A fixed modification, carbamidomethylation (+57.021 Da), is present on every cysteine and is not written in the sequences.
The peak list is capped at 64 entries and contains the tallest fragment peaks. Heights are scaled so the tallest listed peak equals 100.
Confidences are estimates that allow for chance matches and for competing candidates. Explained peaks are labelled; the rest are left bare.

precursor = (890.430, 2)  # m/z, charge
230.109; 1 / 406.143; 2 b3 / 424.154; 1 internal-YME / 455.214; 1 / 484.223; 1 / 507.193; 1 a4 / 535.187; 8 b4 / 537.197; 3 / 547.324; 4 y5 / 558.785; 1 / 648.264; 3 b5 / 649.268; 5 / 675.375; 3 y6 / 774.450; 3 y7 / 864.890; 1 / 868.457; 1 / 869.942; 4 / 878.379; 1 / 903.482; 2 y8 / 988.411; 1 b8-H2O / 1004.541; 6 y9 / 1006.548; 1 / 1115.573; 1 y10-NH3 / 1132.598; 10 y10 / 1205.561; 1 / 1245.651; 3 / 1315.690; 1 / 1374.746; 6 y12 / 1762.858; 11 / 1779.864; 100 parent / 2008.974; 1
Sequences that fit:
- (-17.03)-QYMEIQTEVQANSKK [very strong]
Molecular formula: C76H122N20O27S
Precursor neutral mass: 1778.845 Da
Residues whose order the peaks leave open: Q1-M3, A11-K15

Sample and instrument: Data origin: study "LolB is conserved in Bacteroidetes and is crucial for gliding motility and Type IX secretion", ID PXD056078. Species: Flavobacterium johnsoniae. Proteins were proteolysed with trypsin. The spectra were recorded on timsTOF Pro.